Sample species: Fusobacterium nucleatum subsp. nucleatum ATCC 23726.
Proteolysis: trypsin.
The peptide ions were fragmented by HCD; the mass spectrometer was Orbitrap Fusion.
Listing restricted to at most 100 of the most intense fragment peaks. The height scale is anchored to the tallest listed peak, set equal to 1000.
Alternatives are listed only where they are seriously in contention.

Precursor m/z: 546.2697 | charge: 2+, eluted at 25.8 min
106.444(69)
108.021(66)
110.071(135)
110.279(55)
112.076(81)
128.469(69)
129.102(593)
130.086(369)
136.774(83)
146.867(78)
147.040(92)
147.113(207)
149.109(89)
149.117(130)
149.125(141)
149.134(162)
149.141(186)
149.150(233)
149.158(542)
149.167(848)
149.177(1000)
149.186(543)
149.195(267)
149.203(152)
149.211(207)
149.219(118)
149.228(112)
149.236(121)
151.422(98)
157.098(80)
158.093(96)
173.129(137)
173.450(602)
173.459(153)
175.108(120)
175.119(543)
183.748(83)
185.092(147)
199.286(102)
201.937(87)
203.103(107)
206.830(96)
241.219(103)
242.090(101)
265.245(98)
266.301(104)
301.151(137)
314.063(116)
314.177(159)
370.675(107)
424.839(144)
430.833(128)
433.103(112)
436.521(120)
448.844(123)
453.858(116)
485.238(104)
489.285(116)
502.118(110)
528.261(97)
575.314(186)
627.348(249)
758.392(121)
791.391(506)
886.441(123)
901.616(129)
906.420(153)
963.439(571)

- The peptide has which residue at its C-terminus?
  R, arginine.

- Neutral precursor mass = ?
  1090.525 Da; that is (m/z − 1.00728) times 2.

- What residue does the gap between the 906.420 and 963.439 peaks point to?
  The gap equals 57.019 and corresponds to glycine (G), which has a residue mass of 57.021.

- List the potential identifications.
  KGN[+0.9840]TDEAISR
Chance of being right: 99%

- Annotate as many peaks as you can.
  y9 963.439, y1 175.119, y7 791.391, y5 575.314, y8 906.420, b3 301.151, y1-NH3 158.093

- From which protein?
  Tetratricopeptide repeat protein (HMPREF0397_1026, D5RCU1), residues 211 to 220.

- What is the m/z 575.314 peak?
  The ion y5 accounts for m/z 575.314: the last 5 residues (EAISR), charge 1+.

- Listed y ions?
  y1, y5, y7, y8 and y9.